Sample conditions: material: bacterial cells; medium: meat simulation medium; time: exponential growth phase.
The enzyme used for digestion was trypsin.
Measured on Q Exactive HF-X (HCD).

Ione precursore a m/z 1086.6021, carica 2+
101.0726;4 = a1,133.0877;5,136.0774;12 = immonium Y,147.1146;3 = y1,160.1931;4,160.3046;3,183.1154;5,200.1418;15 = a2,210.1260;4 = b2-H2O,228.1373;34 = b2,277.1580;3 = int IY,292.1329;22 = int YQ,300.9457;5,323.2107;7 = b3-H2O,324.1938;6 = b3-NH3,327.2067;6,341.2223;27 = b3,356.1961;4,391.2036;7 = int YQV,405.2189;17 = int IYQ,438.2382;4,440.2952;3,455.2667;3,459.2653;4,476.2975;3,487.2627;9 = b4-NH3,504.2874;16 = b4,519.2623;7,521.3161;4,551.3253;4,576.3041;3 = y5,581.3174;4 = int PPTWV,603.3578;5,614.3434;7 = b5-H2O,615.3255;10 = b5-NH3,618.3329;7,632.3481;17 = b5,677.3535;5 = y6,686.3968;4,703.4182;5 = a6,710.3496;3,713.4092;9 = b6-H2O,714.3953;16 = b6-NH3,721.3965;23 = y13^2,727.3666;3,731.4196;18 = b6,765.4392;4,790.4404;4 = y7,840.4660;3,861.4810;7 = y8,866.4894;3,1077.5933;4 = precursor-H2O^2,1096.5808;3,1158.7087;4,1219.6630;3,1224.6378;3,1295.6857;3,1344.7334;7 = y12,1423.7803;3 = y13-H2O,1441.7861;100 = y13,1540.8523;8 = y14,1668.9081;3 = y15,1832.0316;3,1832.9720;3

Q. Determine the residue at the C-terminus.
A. Lysine (K).

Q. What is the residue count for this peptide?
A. 19 residues.

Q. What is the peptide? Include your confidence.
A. QVIYQVPPTWVALTTEQAK (confidence 99%)